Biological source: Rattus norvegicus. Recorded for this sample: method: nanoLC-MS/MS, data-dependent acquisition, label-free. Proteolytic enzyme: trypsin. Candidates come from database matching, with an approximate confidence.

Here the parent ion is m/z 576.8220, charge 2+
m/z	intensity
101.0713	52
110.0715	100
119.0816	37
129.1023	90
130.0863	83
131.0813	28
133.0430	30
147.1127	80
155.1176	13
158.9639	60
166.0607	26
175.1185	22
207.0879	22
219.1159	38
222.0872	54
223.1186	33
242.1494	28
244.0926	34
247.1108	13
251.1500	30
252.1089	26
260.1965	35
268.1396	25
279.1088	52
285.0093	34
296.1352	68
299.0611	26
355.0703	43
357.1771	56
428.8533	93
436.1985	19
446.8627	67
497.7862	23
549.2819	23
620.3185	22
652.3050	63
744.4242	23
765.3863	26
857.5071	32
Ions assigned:
| m/z | ion |
|---|---|
| 101.07 | imm(Q) |
| 110.07 | imm(H) |
| 129.10 | y1-H2O |
| 130.09 | y1-NH3 |
| 131.08 | a1 |
| 147.11 | y1 |
| 260.20 | y2 |
| 268.14 | a2 |
| 296.14 | b2 |
| 357.18 | LNE internal |
| 497.79 | y8^2 |
| 652.31 | b5 |
| 744.42 | y6 |
| 765.39 | b6 |
| 857.51 | y7 |
Best candidate: [+57.0215]-THLNELQIK (0.45); alternatively TH[+57.0215]LNELQIK (0.35)
Precursor neutral mass: 1151.629 Da